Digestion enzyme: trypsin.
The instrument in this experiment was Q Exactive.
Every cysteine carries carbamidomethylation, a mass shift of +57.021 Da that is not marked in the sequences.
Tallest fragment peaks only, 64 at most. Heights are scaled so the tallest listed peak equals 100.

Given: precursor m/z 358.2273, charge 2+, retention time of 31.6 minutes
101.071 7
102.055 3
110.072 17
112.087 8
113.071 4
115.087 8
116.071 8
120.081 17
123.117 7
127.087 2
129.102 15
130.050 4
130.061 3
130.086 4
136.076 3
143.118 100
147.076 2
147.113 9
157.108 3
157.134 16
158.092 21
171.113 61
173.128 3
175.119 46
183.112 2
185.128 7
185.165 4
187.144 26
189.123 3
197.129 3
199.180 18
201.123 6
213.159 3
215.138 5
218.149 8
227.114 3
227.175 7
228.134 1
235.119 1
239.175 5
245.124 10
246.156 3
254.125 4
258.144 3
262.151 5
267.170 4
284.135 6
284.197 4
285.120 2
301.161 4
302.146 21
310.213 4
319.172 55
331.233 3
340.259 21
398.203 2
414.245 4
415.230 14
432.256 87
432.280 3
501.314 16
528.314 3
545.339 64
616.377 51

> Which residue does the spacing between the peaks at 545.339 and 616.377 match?
The spacing comes out at 71.038. That corresponds to alanine (A), residue mass 71.037.

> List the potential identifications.
VAILGSR [0.99]

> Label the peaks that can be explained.
175.119 -> y1 | 262.151 -> y2 | 319.172 -> y3 | 432.256 -> y4 | 545.339 -> y5 | 616.377 -> y6 | 171.113 -> b2 | 284.197 -> b3 | 157.108 -> y1-H2O | 158.092 -> y1-NH3 | 245.124 -> y2-NH3 | 301.161 -> y3-H2O | 302.146 -> y3-NH3 | 414.245 -> y4-H2O | 415.230 -> y4-NH3 | 528.314 -> y5-NH3 | 143.118 -> a2 | 157.134 -> int AI-CO | 185.128 -> int AI | 199.180 -> int IL-CO | 227.175 -> int IL | 258.144 -> int LGS | 112.087 -> Imm-R-NH3

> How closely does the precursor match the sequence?
Calc. m/z 358.2267, error +1.7 ppm.

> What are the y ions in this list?
y1, y2, y3, y4, y5 and y6.

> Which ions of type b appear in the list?
b2 and b3.